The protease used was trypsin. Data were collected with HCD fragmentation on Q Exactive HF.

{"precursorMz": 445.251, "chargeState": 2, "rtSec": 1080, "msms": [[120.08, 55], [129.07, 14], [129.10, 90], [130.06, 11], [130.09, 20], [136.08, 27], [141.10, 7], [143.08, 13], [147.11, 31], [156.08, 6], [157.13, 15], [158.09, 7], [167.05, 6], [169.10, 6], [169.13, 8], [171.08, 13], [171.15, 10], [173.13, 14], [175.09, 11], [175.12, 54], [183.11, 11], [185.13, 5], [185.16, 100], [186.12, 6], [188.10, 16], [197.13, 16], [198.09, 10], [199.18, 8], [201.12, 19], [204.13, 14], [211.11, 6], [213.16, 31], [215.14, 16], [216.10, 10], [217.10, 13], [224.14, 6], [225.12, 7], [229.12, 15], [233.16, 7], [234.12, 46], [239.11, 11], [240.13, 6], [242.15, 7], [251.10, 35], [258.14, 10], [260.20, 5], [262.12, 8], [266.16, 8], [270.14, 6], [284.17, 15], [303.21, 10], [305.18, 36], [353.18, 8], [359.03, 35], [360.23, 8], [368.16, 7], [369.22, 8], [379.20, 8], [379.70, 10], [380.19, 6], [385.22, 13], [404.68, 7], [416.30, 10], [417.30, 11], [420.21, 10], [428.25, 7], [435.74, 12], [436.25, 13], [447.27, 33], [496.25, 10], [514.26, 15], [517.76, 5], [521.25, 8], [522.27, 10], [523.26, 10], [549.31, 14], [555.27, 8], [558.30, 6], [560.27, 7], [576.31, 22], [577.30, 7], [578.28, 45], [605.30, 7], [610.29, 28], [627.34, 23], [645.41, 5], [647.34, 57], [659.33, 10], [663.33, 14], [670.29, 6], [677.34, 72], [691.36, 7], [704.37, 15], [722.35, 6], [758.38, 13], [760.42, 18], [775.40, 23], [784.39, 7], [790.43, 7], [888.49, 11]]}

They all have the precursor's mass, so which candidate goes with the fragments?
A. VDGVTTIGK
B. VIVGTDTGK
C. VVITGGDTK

Final answer: B, VIVGTDTGK.

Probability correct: 0.99
Marked peaks:
m/z 129.10: y(1)-H2O
m/z 130.09: y(1)-NH3
m/z 147.11: y(1)
m/z 185.16: a(2)
m/z 186.12: y(2)-H2O
m/z 204.13: y(2)
m/z 213.16: b(2)
m/z 240.13: int(VGT-H2O)
m/z 258.14: int(VGT)
m/z 305.18: y(3)
m/z 420.21: y(4)
m/z 436.25: precursor-H2O²⁺
m/z 521.25: y(5)
m/z 560.27: y(6)-H2O
m/z 578.28: y(6)
m/z 659.33: y(7)-H2O
m/z 677.34: y(7)
m/z 790.43: y(8)